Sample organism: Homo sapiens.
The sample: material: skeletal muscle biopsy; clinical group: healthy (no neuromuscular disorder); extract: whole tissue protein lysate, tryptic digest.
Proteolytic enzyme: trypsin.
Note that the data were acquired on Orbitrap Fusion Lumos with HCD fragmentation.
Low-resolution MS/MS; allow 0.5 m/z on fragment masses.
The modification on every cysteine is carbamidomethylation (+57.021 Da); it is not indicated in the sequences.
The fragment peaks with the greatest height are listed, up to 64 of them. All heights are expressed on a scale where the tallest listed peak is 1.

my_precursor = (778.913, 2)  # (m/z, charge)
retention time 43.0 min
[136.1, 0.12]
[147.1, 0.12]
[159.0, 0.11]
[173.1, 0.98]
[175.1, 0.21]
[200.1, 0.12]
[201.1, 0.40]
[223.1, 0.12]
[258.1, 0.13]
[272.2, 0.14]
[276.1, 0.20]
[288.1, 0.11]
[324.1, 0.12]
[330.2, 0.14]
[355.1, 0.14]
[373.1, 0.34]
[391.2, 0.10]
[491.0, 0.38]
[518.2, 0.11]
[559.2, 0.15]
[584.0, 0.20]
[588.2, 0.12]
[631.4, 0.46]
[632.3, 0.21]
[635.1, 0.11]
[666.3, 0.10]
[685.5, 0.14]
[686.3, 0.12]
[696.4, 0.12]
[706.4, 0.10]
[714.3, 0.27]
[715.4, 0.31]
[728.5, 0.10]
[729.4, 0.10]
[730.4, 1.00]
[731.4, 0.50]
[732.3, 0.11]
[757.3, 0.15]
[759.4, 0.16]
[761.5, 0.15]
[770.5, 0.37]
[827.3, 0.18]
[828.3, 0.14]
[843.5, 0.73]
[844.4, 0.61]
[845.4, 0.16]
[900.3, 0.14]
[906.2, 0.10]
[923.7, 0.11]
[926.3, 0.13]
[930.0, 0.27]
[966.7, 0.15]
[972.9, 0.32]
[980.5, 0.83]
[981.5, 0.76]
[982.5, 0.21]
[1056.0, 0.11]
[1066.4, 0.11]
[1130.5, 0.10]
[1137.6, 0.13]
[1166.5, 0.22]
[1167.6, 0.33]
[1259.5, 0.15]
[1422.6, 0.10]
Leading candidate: TSTTWHIVSQAVAR
Estimated confidence: high, 99%
Elemental formula: C68H109N21O21
Explained intensity: 42%
Backbone bonds with an ion: 7 of 13
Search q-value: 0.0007
Source protein: Titin (TTN, Q8WZ42)
Location: 26457-26470
Peptide ends: one end was not made by the enzyme
Explained peaks:
159.0  imm W
175.1  y1
272.2  b3-H2O
373.1  b4-H2O
391.2  b4
491.0  y9++
559.2  b5-H2O
584.0  y10++
631.4  y6
632.3  y6 iso1
696.4  b6-H2O
714.3  b6
728.5  y13++
730.4  y7
731.4  y7 iso1
827.3  b7
843.5  y8
926.3  b8
980.5  y9
1166.5  y10